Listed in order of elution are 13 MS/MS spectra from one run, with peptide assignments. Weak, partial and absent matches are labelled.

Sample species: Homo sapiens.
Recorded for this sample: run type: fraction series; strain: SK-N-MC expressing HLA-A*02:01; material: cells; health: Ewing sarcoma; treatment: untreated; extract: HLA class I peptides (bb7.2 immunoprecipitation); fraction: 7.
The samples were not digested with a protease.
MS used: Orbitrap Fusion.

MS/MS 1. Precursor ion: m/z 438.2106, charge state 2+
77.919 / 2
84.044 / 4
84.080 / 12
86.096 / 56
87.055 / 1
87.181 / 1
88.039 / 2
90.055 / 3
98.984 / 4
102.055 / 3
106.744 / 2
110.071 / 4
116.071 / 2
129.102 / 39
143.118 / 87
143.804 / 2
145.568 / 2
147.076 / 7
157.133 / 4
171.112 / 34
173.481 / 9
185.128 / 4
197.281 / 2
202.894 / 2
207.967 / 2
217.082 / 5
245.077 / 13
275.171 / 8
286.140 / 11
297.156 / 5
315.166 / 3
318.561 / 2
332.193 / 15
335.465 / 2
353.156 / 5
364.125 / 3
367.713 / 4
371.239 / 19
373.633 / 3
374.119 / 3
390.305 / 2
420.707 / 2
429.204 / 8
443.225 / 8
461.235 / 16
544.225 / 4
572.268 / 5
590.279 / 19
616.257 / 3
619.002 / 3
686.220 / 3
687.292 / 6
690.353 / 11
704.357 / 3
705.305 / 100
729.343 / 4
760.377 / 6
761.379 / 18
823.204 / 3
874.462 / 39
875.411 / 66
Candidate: GLDEEGKGA
Conf.: 0.99
Fragment annotation: imm E-H2O 84.044; imm K-NH3 84.080; imm L/I 86.096; imm D 88.039; y1 90.055; imm E 102.055; a2 143.118; y2 147.076; b2 171.112; DE-CO internal 217.082; DE internal 245.077; y3 275.171; b3 286.140; y4-NH3 315.166; y4 332.193; y7(2+) 353.156; DEE internal 374.119; precursor-H2O(2+) 429.204; y5-H2O 443.225; y5 461.235; b5 544.225; y6-H2O 572.268; y6 590.279; y7-H2O 687.292; y7 705.305; b7 729.343; precursor 875.411

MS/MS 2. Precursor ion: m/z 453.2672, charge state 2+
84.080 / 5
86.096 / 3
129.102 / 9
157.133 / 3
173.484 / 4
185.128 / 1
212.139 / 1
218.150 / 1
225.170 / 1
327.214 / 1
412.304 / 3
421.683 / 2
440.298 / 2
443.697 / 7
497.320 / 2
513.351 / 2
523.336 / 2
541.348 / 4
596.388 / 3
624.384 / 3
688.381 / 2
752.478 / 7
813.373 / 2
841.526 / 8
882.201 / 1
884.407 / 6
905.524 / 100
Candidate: RLGITM[Oxidation]KA
Conf.: 0.90
Fragment annotation: imm K-NH3 84.080; imm L/I 86.096; b4-NH3(2+) 212.139; y2 218.150; b3 327.214; a4 412.304; b4 440.298; a5 513.351; b5-H2O 523.336; b5 541.348; b6-CH4SO 624.384; b6 688.381; b7-CH4SO 752.478; precursor 905.524

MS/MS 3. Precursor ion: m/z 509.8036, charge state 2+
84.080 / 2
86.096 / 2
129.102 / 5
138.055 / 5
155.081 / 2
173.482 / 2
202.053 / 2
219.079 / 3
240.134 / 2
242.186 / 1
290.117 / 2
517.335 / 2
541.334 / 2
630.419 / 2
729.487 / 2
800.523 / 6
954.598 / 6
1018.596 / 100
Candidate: AM[Oxidation]AVIKEKI
Conf.: 0.90
Fragment annotation: imm K-NH3 84.080; imm L/I 86.096; b2-CH4SO 155.081; b2 219.079; y2-H2O 242.186; b3 290.117; y4 517.335; y5 630.419; y6 729.487; y7 800.523; precursor 1018.596

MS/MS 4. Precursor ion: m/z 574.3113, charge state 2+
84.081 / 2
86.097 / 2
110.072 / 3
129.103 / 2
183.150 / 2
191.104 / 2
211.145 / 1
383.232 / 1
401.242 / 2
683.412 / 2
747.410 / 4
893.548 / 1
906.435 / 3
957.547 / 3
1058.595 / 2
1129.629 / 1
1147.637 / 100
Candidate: KLHEEIEHL
Conf.: 0.60
Fragment annotation: imm K-NH3 84.081; imm L/I 86.097; imm H 110.072; y7 906.435

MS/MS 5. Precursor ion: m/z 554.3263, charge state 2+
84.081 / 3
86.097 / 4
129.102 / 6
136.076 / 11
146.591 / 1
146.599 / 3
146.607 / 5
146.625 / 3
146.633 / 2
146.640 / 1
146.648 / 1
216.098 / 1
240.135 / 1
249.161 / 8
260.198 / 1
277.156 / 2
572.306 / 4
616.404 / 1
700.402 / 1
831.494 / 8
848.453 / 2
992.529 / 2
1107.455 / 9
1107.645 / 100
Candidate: YLSQEKVKL
Conf.: 0.90
Fragment annotation: imm K-NH3 84.081; imm L/I 86.097; imm Y 136.076; a2 249.161; y2 260.198; b2 277.156; y5 616.404; y7 831.494; b7 848.453; precursor 1107.645

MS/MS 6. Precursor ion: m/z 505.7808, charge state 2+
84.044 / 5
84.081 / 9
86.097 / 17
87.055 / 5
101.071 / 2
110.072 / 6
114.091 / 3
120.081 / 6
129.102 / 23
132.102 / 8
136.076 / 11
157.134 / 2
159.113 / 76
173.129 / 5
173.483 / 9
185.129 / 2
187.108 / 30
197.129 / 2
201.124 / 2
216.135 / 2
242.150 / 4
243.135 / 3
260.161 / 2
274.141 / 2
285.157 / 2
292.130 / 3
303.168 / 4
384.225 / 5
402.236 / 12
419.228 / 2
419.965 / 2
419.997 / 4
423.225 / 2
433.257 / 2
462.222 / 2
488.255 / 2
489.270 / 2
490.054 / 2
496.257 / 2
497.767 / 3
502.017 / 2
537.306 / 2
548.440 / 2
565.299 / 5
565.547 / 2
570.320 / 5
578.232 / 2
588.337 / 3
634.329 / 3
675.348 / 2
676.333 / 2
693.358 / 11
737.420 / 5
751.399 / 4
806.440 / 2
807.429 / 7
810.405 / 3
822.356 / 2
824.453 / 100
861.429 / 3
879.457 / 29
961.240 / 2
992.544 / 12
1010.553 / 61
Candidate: SVSSKVYQL
Conf.: 0.98
Fragment annotation: imm Q-NH3 84.044; imm K-NH3 84.081; imm L/I 86.097; imm Q 101.071; y1-H2O 114.091; y1 132.102; imm Y 136.076; a2 159.113; b2 187.108; SK internal 216.135; y2-H2O 242.150; y2-NH3 243.135; y2 260.161; b3 274.141; SSK-H2O internal 285.157; YQ internal 292.130; SSK internal 303.168; VSSK internal 402.236; y3 423.225; b5 489.270; b6-H2O 570.320; b6 588.337; y6 737.420; b7 751.399; y7-H2O 806.440; y7-NH3 807.429; y7 824.453; b8 879.457; precursor 1010.553

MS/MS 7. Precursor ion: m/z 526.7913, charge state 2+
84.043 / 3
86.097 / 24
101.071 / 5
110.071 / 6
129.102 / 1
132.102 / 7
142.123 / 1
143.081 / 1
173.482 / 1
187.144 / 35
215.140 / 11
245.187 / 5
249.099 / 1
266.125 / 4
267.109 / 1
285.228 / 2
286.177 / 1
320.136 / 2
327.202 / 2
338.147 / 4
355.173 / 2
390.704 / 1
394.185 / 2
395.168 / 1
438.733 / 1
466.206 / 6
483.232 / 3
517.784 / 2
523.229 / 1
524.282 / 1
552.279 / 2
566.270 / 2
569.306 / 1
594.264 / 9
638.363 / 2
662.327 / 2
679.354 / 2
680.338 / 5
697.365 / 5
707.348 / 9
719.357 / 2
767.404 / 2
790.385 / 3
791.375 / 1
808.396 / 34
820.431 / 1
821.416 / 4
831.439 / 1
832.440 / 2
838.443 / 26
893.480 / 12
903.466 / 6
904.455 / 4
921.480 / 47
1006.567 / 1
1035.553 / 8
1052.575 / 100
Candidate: TLAEHQQLI
Conf.: 0.99
Fragment annotation: imm L/I 86.097; imm Q 101.071; imm H 110.071; y1 132.102; a2 187.144; b2 215.140; y2 245.187; EH-H2O internal 249.099; HQ internal 266.125; EH internal 267.109; b3 286.177; AEH-H2O internal 320.136; AEH internal 338.147; HQQ internal 394.185; EHQ internal 395.168; AEHQ internal 466.206; precursor-H2O(2+) 517.784; EHQQ internal 523.229; a5 524.282; b5 552.279; y5 638.363; b6-H2O 662.327; b6 680.338; y6 767.404; b7-H2O 790.385; b7-NH3 791.375; b7 808.396; y7-H2O 820.431; y7-NH3 821.416; y7 838.443; a8 893.480; b8-H2O 903.466; b8-NH3 904.455; b8 921.480; precursor 1052.575

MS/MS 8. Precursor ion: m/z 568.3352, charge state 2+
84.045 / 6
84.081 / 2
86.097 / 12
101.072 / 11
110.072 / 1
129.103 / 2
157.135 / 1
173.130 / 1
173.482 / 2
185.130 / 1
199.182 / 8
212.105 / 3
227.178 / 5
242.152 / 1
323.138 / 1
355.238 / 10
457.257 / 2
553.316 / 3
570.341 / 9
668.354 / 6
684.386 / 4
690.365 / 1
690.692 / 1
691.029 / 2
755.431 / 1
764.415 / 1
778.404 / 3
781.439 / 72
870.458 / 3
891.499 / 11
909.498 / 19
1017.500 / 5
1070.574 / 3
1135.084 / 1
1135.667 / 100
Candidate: LLQPNPNARI
Conf.: 0.90
Fragment annotation: imm Q-NH3 84.045; imm L/I 86.097; imm Q 101.072; a2 199.182; PN internal 212.105; b2 227.178; LQ internal 242.152; b3 355.238; y5-NH3 553.316; y5 570.341; y6 684.386; y7-NH3 764.415; y7 781.439; y8 909.498; precursor 1135.667

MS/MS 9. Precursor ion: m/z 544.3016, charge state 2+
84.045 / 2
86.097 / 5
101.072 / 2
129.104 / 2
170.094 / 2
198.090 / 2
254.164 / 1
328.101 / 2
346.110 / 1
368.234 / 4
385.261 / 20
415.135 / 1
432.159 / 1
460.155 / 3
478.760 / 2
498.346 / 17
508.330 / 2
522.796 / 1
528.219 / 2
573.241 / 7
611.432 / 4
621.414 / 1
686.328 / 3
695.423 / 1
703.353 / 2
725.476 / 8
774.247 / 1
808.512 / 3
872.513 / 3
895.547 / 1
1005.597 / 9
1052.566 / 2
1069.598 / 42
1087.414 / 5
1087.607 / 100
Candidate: QSM[Oxidation]NIIPRL
Conf.: 0.99
Fragment annotation: imm Q-NH3 84.045; imm L/I 86.097; a1 101.072; b2-H2O 198.090; b3-NH3 346.110; y3-NH3 368.234; y3 385.261; b4-NH3 460.155; b8(2+) 478.760; y4 498.346; b5-NH3 573.241; y5 611.432; b6-NH3 686.328; b6 703.353; y6 725.476; y7-CH4SO 808.512; y7 872.513; y8-CH4SO 895.547; precursor 1087.607

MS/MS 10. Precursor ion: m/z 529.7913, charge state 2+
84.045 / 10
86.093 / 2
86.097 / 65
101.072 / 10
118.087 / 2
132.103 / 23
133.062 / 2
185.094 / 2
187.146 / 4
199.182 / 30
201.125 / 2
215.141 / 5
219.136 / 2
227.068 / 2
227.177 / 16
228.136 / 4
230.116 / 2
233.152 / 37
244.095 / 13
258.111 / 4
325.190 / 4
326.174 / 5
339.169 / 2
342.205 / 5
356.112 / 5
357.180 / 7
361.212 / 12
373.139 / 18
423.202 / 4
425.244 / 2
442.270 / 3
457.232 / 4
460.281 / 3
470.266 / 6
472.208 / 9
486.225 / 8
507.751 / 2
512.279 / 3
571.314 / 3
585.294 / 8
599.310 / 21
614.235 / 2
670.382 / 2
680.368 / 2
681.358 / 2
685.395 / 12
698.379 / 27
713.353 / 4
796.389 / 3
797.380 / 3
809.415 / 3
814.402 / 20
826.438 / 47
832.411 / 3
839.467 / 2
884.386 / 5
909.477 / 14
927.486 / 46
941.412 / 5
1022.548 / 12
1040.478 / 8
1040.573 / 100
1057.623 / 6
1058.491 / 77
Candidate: IIDQEVQTL
Conf.: 0.99
Fragment annotation: imm E-H2O 84.045; imm L/I 86.097; imm Q 101.072; y1 132.103; a2 199.182; y2-H2O 215.141; b2 227.177; VQ internal 228.136; QT internal 230.116; y2 233.152; DQ internal 244.095; QE internal 258.111; b3 342.205; IDQ internal 357.180; y3 361.212; DQE internal 373.139; y4-H2O 442.270; y4 460.281; b4 470.266; DQEV internal 472.208; IDQE internal 486.225; y5-H2O 571.314; b5 599.310; a6 670.382; b6-H2O 680.368; b6-NH3 681.358; b6 698.379; b7-NH3 809.415; y7-H2O 814.402; b7 826.438; y7 832.411; b8-H2O 909.477; b8 927.486

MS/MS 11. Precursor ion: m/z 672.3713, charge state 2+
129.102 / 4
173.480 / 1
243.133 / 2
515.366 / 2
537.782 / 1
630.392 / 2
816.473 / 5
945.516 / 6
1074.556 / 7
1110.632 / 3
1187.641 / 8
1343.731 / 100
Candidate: GVLEEWDVKRL
Conf.: 0.99
Fragment annotation: a2 129.102; y4 515.366; y8(2+) 537.782; y5 630.392; y6 816.473; y7 945.516; y8 1074.556; y9 1187.641; precursor 1343.731

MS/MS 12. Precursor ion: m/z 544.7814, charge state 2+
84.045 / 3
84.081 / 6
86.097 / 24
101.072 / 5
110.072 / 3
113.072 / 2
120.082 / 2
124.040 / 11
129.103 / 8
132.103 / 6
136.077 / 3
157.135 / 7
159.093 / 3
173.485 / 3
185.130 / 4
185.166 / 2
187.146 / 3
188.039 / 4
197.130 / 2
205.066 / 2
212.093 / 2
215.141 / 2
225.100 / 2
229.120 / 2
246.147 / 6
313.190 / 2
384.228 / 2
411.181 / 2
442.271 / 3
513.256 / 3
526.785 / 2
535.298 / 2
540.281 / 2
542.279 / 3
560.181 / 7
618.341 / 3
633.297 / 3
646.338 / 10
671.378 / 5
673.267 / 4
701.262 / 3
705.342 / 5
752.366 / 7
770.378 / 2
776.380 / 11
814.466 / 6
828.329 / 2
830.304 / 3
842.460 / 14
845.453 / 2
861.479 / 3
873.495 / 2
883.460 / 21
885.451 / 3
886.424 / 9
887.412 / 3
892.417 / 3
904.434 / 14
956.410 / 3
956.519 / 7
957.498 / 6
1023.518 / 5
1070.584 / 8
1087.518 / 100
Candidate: ALQAYSHWL
Conf.: 0.99
Fragment annotation: imm Q-NH3 84.045; imm L/I 86.097; imm Q 101.072; imm H 110.072; y1 132.103; imm Y 136.077; a2 157.135; imm W 159.093; b2 185.130; b3 313.190; b4 384.228; SHW internal 411.181; y4 542.279; y5 705.342; y6 776.380; y7-H2O 886.424; y7-NH3 887.412; y7 904.434

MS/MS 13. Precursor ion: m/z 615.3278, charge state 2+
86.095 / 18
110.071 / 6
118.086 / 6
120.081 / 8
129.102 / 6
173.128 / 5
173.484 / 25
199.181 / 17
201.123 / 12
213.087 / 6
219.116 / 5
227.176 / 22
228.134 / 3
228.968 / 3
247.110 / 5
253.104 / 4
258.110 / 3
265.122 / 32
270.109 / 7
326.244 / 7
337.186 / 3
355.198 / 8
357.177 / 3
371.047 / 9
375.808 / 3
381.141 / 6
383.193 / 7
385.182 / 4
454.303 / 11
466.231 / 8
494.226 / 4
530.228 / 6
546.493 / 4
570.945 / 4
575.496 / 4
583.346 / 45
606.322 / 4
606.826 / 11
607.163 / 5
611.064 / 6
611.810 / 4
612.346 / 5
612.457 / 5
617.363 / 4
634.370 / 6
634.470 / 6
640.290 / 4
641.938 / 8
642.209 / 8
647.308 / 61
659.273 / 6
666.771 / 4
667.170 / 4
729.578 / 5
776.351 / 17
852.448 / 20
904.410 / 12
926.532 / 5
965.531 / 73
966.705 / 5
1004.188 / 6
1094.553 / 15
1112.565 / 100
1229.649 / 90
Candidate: LLVQEPDGLM[Oxidation]V
Conf.: 0.99
Fragment annotation: imm L/I 86.095; y1 118.086; a2 199.181; y2-CH4SO 201.123; PD internal 213.087; b2 227.176; VQ internal 228.134; y2-H2O 247.110; QE internal 258.110; y2 265.122; PDG internal 270.109; b3 326.244; VQE internal 357.177; PDGL internal 383.193; b4 454.303; PDGLM[Oxidation] internal 530.228; b5 583.346; precursor-H2O(2+) 606.322; y6 647.308; y7 776.351; b8 852.448; y8 904.410; b9 965.531; b10-H2O 1094.553; b10 1112.565; precursor 1229.649